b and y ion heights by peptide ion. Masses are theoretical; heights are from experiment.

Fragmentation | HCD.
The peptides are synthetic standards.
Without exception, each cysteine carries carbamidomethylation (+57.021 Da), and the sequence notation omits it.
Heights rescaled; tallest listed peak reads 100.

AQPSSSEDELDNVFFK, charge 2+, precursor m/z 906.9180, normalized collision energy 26
pico 1613.733 intens. 9 = y14
pico 1516.680 intens. 1 = y13
pico 1429.648 intens. 3 = y12
pico 1342.616 intens. 3 = y11
pico 1255.584 intens. 2 = y10
pico 1126.542 intens. 3 = y9
pico 1011.515 intens. 2 = y8
pico 882.472 intens. 2 = y7
pico 807.370 intens. 100 = y14^2+
pico 769.388 intens. 3 = y6
pico 654.361 intens. 3 = y5
pico 441.250 intens. 5 = y3
pico 294.181 intens. 3 = y2
pico 200.103 intens. 13 = b2
pico 147.113 intens. 1 = y1

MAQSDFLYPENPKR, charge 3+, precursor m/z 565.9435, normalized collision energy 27
pico 1365.680 intens. 2 = y11
pico 1278.648 intens. 1 = y10
pico 1163.621 intens. 2 = y9
pico 1016.552 intens. 6 = y8
pico 956.418 intens. 1 = b8
pico 903.468 intens. 25 = y7
pico 793.355 intens. 8 = b7
pico 782.891 intens. 35 = y13^2+
pico 747.373 intens. 30 = y12^2+
pico 740.405 intens. 100 = y6
pico 683.344 intens. 46 = y11^2+
pico 680.271 intens. 6 = b6
pico 643.352 intens. 7 = y5
pico 639.828 intens. 12 = y10^2+
pico 582.314 intens. 14 = y9^2+
pico 533.202 intens. 3 = b5
pico 514.310 intens. 9 = y4
pico 508.780 intens. 12 = y8^2+
pico 452.238 intens. 32 = y7^2+
pico 418.175 intens. 3 = b4
pico 400.267 intens. 7 = y3
pico 370.706 intens. 58 = y6^2+
pico 331.143 intens. 11 = b3
pico 257.658 intens. 1 = y4^2+
pico 203.085 intens. 22 = b2
pico 175.119 intens. 6 = y1

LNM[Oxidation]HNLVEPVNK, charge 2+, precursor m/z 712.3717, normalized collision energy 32
pico 1277.631 intens. 2 = b11
pico 1163.588 intens. 8 = b10
pico 1049.574 intens. 21 = y9
pico 967.467 intens. 48 = b8
pico 912.515 intens. 32 = y8
pico 838.424 intens. 32 = b7
pico 798.472 intens. 16 = y7
pico 739.356 intens. 27 = b6
pico 685.388 intens. 19 = y6
pico 655.830 intens. 9 = y11^2+
pico 626.271 intens. 26 = b5
pico 598.808 intens. 10 = y10^2+
pico 586.320 intens. 20 = y5
pico 532.763 intens. 8 = b9^2+
pico 525.291 intens. 17 = y9^2+
pico 512.229 intens. 12 = b4
pico 484.237 intens. 14 = b8^2+
pico 457.277 intens. 100 = y4
pico 419.716 intens. 3 = b7^2+
pico 375.170 intens. 10 = b3
pico 360.224 intens. 7 = y3
pico 343.198 intens. 4 = y6^2+
pico 261.156 intens. 89 = y2
pico 228.134 intens. 18 = b2
pico 147.113 intens. 21 = y1

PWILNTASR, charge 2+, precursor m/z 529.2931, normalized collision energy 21
pico 960.526 intens. 16 = y8
pico 796.435 intens. 2 = b7
pico 774.447 intens. 100 = y7
pico 725.398 intens. 2 = b6
pico 661.363 intens. 54 = y6
pico 624.350 intens. 2 = b5
pico 548.279 intens. 28 = y5
pico 510.307 intens. 12 = b4
pico 480.767 intens. 10 = y8^2+
pico 434.236 intens. 6 = y4
pico 397.223 intens. 33 = b3
pico 333.188 intens. 5 = y3
pico 284.139 intens. 75 = b2
pico 175.119 intens. 2 = y1